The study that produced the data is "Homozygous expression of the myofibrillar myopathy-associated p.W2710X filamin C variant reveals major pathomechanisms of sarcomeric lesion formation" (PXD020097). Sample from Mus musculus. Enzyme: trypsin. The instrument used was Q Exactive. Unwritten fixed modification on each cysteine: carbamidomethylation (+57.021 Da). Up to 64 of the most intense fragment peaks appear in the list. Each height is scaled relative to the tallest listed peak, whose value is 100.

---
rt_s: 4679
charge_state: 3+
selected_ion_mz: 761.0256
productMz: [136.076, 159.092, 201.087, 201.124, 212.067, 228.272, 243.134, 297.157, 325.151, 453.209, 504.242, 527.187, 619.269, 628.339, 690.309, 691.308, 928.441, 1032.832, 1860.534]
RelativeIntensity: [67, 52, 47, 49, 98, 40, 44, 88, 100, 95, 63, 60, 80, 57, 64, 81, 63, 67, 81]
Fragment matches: 504.242 y4, 619.269 y5, 690.309 y6, 212.067 b2, 325.151 b3, 453.209 b4, 297.157 a3, 201.087 internal AE
Peptide candidates:
1. ND(-h2o)LQLQVQAEQDNLADAEER - tentative
Neutral mass: 2280.055 Da